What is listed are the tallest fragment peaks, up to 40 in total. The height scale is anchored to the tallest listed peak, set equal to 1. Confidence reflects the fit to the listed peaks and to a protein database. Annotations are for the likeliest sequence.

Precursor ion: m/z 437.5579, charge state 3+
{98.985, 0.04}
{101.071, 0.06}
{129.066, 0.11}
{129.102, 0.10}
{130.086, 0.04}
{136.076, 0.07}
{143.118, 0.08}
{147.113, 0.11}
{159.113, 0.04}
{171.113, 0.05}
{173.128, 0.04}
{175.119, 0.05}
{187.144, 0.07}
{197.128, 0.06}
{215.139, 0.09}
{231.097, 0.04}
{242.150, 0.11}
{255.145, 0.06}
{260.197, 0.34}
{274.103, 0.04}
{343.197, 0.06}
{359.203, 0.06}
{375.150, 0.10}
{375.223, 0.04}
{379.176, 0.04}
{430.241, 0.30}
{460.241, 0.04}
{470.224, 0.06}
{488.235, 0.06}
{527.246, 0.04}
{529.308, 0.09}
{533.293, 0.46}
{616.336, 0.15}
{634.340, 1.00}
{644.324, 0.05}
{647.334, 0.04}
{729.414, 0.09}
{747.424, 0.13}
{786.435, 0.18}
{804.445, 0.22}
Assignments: y1 (175.12), y3 (359.20), y4 (430.24), y5 (529.31), y6 (616.34), y2-17 (255.15), a2 (173.13), Imm-Y (136.08)
Candidate peptides: {"VTEYTTSVASPR": "90%"}
Molecular formula: C56H91N15O21; Explained intensity: 17%; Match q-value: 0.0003; Observed mass: 1309.652 Da; Order not shown by the fragments: V1-T6, S10-P11

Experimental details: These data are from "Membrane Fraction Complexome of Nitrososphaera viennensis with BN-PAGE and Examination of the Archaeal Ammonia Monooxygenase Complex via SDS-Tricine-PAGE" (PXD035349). Source species: Nitrososphaera viennensis EN76. Cleaved with trypsin. Spectra were acquired on Q Exactive HF. Fragments with a clear isotope pattern were recalculated as singly charged ions.